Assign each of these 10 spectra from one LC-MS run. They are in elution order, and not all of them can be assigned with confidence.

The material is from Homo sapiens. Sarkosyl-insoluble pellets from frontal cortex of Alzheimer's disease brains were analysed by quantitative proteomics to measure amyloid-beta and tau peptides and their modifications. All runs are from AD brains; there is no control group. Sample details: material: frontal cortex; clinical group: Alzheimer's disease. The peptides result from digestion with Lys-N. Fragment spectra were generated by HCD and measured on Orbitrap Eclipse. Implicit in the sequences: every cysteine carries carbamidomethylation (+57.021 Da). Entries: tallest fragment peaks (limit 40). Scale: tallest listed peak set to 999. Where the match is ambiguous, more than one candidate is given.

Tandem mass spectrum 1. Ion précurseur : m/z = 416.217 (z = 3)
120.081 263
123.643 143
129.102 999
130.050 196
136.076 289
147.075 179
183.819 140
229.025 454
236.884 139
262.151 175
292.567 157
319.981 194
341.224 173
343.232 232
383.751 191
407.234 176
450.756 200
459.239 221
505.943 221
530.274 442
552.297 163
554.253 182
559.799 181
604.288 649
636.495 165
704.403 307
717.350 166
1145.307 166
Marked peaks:
y5: 604.288
b4: 459.239
b5: 530.274
b8^2: 450.756
Candidate sequences:
1) KCVAALTRACP, probability 90%
Modified residues: only the fixed ones
Molecular formula: C51H91N17O15S2
Bond coverage: 4 of 10
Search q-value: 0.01
Source protein: Cullin-associated NEDD8-dissociated protein 1 (CAND1, Q86VP6)
Measured neutral mass: 1245.629 Da

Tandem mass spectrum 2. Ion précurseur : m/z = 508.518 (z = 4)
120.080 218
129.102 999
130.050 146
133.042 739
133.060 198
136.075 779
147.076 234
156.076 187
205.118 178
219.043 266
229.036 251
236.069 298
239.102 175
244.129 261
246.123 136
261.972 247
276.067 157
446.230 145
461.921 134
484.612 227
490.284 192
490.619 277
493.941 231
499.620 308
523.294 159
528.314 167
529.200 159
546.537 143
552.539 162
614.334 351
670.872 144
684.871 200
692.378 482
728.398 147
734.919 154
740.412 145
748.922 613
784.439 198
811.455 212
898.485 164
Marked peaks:
y2: 236.069
b12^2: 692.378
b12^3: 461.921
b13^2: 748.922
b13^3: 499.620
b16^2: 898.485
b13-NH3^2: 740.412
imm. C(cam): 133.042
Candidate sequences:
1) KTDSRDKPLKDVIIADCG, probability 60%
Measured neutral mass: 2030.043 Da

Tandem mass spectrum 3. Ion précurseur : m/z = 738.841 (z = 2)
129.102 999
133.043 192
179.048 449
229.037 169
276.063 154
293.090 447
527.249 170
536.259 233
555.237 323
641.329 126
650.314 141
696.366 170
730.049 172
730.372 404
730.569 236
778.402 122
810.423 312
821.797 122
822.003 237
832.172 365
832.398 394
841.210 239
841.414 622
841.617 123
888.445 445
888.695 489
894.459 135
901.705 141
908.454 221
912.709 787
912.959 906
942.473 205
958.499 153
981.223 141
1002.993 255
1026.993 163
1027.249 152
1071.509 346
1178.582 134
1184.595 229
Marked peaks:
y1: 179.048
y2: 293.090
b5: 641.329
b8: 942.473
b9: 1071.509
b9^2: 536.259
b10: 1184.595
y2-NH3: 276.063
b9-H2O^2: 527.249
imm. C(cam): 133.043
Candidate sequences:
1) KVFEHDSVELNC, probability 90%
Modified residues: only the fixed ones
Molecular formula: C63H97N17O22S
Bond coverage: 5 of 11
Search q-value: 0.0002
Source protein: S-formylglutathione hydrolase (ESD, P10768)
Measured neutral mass: 1475.667 Da

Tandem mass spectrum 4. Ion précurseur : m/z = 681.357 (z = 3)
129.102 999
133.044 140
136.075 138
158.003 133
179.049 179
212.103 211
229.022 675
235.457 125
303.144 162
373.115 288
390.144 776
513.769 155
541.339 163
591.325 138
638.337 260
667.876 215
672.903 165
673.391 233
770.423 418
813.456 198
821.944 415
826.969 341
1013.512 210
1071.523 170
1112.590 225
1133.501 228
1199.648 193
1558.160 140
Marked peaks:
y1: 179.049
y3: 390.144
b2^2: 129.102
b7: 813.456
b9: 1013.512
b10: 1112.590
b14^2: 770.423
b15^2: 826.969
y3-NH3: 373.115
int PN: 212.103
imm. C(cam): 133.044
Candidate sequences:
1) KKGEQELAEVKVEAIPNC, probability 90%
Modified residues: only the fixed ones
Molecular formula: C87H148N24O30S
Bond coverage: 7 of 17
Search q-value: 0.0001
Source protein: Neutral amino acid transporter A (SLC1A4, P43007)
Measured neutral mass: 2041.049 Da

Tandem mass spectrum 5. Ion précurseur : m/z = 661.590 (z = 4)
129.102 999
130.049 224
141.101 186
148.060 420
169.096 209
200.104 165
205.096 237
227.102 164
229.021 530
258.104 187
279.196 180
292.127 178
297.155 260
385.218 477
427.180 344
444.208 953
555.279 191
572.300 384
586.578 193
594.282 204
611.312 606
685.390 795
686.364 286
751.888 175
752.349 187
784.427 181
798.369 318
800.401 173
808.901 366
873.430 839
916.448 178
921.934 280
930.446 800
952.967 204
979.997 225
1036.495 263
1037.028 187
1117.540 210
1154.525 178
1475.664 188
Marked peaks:
y1: 148.060
y4: 444.208
y5: 572.300
y6: 685.390
b3: 385.218
b5: 611.312
b14^2: 751.888
b15^2: 808.901
b16^2: 873.430
b17^2: 930.446
b18^2: 979.997
y1-H2O: 130.049
y2-H2O: 258.104
y4-NH3: 427.180
y5-NH3: 555.279
b5-NH3: 594.282
b5-H2O^2: 297.155
b15-NH3^2: 800.401
b17-NH3^2: 921.934
int PA-CO: 141.101
int PA: 169.096
int AQ: 200.104
int PE: 227.102
Candidate sequences:
1) KQQPEPASELGHSLNENVLKPAQE, probability 90%
Modified residues: none
Molecular formula: C113H183N33O40
Bond coverage: 10 of 23
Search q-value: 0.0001
Source protein: Isoform 2 of ADP-ribosylation factor GTPase-activating protein 1 (ARFGAP1, Q8N6T3-2)
Measured neutral mass: 2642.331 Da

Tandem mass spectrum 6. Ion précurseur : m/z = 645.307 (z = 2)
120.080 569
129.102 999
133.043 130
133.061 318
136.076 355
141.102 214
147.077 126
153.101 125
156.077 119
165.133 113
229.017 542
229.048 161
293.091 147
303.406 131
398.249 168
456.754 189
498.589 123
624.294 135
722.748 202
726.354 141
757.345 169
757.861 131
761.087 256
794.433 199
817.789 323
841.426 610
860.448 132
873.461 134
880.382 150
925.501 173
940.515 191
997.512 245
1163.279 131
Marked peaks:
y1: 133.061
y2: 293.091
b6: 841.426
b7: 940.515
b8: 997.512
imm. F: 120.080
imm. C(cam): 133.043
Candidate sequences:
1) KRFFFDVGCN, probability 90%
Modified residues: only the fixed ones
Molecular formula: C59H84N16O15S
Bond coverage: 4 of 9
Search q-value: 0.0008
Source protein: Transcriptional regulator protein Pur-beta (PURB, Q96QR8)
Measured neutral mass: 1288.599 Da

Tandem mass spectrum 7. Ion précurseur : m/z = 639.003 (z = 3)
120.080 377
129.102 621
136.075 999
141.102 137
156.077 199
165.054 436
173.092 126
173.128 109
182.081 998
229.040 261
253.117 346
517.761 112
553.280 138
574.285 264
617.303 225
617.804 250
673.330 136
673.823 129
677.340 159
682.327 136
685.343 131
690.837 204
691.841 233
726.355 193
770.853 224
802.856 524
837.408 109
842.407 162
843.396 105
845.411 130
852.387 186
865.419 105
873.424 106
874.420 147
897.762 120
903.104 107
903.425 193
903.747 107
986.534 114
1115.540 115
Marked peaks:
y5: 574.285
b3^2: 173.092
b8: 873.424
b9: 986.534
b10: 1115.540
y1-H2O: 129.102
Candidate sequences:
1) KESQISAEIELLPTNDK, probability 90%
Modified residues: none
Molecular formula: C82H139N21O31
Bond coverage: 5 of 16
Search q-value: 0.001
Source protein: AP-2 complex subunit mu (AP2M1, Q96CW1)
Measured neutral mass: 1913.987 Da

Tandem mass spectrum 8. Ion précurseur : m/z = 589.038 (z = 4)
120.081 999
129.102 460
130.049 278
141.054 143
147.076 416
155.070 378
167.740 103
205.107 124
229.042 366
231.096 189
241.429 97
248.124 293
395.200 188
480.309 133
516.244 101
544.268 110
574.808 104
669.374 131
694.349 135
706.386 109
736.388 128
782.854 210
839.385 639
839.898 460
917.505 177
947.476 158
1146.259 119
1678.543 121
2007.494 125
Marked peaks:
y1: 147.076
y2: 248.124
b2^2: 129.102
b14^2: 782.854
b15^2: 839.385
y1-NH3: 130.049
y2-NH3: 231.096
imm. F: 120.081
Candidate sequences:
1) KKGDTFSCM[+15.9949]VGHEALPLAFTQ, probability 90%
Modified residues: oxidation on M9
Molecular formula: C103H161N27O32S2
Bond coverage: 5 of 20
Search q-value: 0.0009
Source protein: Immunoglobulin heavy constant alpha 1 (IGHA1, P01876)
Measured neutral mass: 2352.123 Da

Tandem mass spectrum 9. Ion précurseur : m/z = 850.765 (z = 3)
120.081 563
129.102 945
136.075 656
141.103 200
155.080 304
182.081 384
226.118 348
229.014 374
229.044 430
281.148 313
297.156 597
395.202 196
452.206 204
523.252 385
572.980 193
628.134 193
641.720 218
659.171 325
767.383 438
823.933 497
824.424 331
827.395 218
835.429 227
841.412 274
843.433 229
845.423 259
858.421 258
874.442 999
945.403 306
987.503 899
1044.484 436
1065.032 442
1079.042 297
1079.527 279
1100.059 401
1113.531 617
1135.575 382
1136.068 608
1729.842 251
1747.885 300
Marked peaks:
y1: 182.081
y2: 281.148
b16^2: 767.383
b17^2: 823.933
b18: 1747.885
b18^2: 874.442
b20^2: 987.503
b23^2: 1100.059
b24^2: 1135.575
int PGA: 226.118
int PGAA: 297.156
int PEPGAA: 523.252
imm. F: 120.081
imm. Y: 136.075
b24^2+i: 1136.068
Candidate sequences:
1) KRISGGSGSGSSPFLDLTPEPGAAVY, probability 90%
Modified residues: none
Molecular formula: C112H176N30O38
Bond coverage: 7 of 25
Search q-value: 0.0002
Source protein: PH and SEC7 domain-containing protein 1 (PSD, A5PKW4)
Measured neutral mass: 2549.273 Da

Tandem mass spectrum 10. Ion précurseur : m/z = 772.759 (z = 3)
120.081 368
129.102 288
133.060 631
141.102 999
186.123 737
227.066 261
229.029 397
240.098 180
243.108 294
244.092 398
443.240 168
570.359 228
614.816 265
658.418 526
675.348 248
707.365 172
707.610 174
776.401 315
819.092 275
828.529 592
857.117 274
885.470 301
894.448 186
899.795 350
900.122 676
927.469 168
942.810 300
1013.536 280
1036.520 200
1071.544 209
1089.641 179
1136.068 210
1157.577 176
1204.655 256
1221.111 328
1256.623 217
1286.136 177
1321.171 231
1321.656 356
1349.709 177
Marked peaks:
y6: 658.418
y8: 828.529
y10: 1089.641
y11: 1204.655
b2: 186.123
b6: 570.359
b9: 885.470
b9^2: 443.240
b11: 1013.536
b3-H2O^2: 141.102
int NAG: 243.108
imm. F: 120.081
Candidate sequences:
1) KGLTAVSNNAGVDNFGLGLLLRS, probability 90%
Modified residues: none
Molecular formula: C101H170N30O32
Bond coverage: 8 of 22
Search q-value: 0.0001
Source protein: Succinyl-CoA:3-ketoacid coenzyme A transferase 1, mitochondrial (OXCT1, P55809)
Measured neutral mass: 2315.255 Da